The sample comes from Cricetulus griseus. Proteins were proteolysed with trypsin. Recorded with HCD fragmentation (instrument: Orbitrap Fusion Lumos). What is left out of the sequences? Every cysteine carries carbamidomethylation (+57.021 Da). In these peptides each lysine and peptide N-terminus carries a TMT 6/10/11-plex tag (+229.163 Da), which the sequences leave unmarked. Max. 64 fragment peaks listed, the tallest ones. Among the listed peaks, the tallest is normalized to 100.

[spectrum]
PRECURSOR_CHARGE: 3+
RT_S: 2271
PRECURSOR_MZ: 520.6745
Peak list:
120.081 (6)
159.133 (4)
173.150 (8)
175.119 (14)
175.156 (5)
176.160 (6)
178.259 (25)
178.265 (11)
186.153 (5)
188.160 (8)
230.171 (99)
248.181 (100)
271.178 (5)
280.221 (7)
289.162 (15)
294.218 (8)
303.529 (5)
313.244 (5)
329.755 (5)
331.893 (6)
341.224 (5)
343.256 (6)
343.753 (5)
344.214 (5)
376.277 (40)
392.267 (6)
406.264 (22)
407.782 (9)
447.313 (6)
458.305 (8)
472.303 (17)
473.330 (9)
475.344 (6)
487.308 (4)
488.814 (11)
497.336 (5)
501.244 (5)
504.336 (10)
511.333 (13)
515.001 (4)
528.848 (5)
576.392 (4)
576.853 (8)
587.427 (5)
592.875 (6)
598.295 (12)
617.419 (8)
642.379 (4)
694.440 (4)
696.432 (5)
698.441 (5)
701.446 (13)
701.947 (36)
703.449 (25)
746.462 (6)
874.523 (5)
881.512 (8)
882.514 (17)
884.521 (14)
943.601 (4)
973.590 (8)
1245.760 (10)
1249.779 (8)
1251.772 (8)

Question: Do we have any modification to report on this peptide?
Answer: The answer is no.

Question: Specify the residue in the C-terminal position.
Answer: Lysine (K)

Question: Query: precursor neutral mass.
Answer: A neutral mass of 1559.002 Da follows from (m/z − 1.00728) × 3.

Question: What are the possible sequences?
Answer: KVQELQK
Certainty: 0.99

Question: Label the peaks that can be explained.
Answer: intact tag (230.171), b(1)²⁺ (294.218), b(2)²⁺ (343.753), y(1) (376.277), b(3)²⁺ (407.782), b(4)²⁺ (472.303), y(2)-NH3 (487.308), y(2) (504.336), prec-NH3³⁺ (515.001), b(5)²⁺ (528.848), b(1) (587.427), b(6)²⁺ (592.875), y(3) (617.419), y(4) (746.462), y(5) (874.523), b(4) (943.601), y(6) (973.590)

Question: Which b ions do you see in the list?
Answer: b1, b2, b3, b4, b5 and b6.

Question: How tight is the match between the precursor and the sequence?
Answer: +0.1 ppm, based on a calculated m/z of 520.6744.